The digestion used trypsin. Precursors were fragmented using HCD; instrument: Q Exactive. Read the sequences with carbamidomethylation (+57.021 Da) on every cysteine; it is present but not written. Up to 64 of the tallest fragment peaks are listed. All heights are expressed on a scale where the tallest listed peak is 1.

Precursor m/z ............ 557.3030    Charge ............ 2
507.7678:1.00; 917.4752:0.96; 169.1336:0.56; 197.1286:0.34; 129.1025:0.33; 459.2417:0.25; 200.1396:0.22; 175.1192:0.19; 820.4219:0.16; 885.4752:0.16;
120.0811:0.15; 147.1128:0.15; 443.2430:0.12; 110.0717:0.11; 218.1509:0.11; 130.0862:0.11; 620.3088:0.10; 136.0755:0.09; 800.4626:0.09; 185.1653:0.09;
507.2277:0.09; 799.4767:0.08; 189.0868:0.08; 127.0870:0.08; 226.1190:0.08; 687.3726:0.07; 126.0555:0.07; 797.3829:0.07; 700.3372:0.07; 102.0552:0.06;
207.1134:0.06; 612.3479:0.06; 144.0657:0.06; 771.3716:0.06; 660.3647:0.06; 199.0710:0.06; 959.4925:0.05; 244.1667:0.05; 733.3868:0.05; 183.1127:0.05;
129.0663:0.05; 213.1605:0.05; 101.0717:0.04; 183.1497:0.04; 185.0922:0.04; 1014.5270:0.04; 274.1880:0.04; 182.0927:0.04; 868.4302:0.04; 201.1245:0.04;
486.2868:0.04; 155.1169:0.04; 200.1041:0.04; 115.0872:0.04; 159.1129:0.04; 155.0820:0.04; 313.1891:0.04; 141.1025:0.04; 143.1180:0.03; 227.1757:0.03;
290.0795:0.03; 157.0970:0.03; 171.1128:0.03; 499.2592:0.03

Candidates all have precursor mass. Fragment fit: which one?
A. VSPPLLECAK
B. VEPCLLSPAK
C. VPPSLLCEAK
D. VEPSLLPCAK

Best fit: C

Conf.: high
Fragment ions: immonium E = 102.0552 | y1-H2O = 129.1025 | y1-NH3 = 130.0862 | y1 = 147.1128 | internal PS-CO = 157.0970 | a2 = 169.1336 | internal PS = 185.0922 | b2 = 197.1286 | y2-H2O = 200.1396 | y2-NH3 = 201.1245 | y2 = 218.1509 | internal LL = 227.1757 | internal CE = 290.0795 | y8^2 = 459.2417 | y9-NH3^2 = 499.2592 | y4 = 507.2277 | y9^2 = 507.7678 | y5 = 620.3088 | internal PSLLCE = 700.3372 | y6 = 733.3868 | y7 = 820.4219 | y8 = 917.4752 | y9 = 1014.5270